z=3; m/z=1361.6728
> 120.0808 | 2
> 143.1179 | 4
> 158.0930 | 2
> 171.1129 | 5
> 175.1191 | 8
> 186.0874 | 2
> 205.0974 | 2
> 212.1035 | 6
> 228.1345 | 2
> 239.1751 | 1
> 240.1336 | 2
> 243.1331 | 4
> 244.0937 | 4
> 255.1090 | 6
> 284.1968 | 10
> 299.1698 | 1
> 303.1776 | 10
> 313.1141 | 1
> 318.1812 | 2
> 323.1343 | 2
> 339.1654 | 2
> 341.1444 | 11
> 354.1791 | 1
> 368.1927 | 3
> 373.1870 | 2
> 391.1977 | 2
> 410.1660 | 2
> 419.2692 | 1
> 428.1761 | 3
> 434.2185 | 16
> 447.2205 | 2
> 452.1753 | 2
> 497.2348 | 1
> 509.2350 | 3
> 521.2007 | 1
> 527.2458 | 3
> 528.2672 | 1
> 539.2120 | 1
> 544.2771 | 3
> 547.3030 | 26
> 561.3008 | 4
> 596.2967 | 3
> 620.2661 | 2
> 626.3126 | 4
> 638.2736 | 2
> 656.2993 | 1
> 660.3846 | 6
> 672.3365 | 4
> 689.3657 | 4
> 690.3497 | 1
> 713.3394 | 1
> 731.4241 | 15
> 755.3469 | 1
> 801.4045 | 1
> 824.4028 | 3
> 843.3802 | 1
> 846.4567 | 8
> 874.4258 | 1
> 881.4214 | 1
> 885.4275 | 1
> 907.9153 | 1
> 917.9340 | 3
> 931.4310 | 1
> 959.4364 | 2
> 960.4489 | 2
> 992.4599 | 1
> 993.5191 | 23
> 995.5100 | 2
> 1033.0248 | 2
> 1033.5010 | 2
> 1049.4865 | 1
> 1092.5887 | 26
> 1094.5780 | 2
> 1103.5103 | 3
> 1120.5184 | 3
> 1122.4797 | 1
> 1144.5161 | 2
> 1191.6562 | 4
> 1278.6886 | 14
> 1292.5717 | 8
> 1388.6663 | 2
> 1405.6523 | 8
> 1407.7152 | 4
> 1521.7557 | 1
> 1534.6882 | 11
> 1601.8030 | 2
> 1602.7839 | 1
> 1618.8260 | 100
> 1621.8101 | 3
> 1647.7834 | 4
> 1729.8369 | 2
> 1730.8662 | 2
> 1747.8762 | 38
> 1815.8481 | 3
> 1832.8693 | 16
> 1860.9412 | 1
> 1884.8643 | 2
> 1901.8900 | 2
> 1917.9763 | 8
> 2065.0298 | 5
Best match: VALYNQN[+0.9840]GSTAGDIELNASVFGIEPNESVVFDAILMQR
ID confidence: probable
Calculated monoisotopic mass: 4081.9943 Da
Error: +0.6 ppm
Intensity explained: 85%
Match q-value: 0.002
Neutral mass: 4081.997 Da
Order taken from the database: V1-A2, Y4-N5, N7-T10, G12-D13, N17-A18, S19-V20
Peak annotations:
  175.1191 y1
  303.1776 y2
  434.2185 y3
  547.3030 y4
  660.3846 y5
  731.4241 y6
  846.4567 y7
  993.5191 y8
  1092.5887 y9
  1191.6562 y10
  1278.6886 y11
  1407.7152 y12
  1521.7557 y13
  1618.8260 y14
  1747.8762 y15
  1860.9412 y16
  1917.9763 y17
  2065.0298 y18
  1033.0248 y18(2+)
  171.1129 b2
  284.1968 b3
  561.3008 b5
  689.3657 b6
  1049.4865 b10
  1120.5184 b11
  1292.5717 b13
  1405.6523 b14
  1534.6882 b15
  1647.7834 b16
  1832.8693 b18
  158.0930 y1-17
  1601.8030 y14-17
  801.4045 y14-17(2+)
  1602.7839 y30-18(2+)
  544.2771 b5-17
  672.3365 b6-17
  1103.5103 b11-17
  1815.8481 b18-17
  1901.8900 b19-18
  143.1179 a2
  186.0874 internal NA
  205.0974 internal FG
  212.1035 internal PN
  228.1345 internal LN
  243.1331 internal IE
  244.0937 internal QN[+0.9840]
  299.1698 internal LNA
  318.1812 internal FGI
  323.1343 internal EPN-18
  341.1444 internal EPN
  391.1977 internal LYN
  428.1761 internal PNES
  447.2205 internal FGIE
  521.2007 internal YNQN[+0.9840]
  527.2458 internal PNESV
  626.3126 internal PNESVV
  120.0808 immonium F

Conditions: Taxon: Bacillus subtilis subsp. subtilis str. 168. Experimental condition: strain: 168. Digestion enzyme: trypsin. Data were collected on Q Exactive.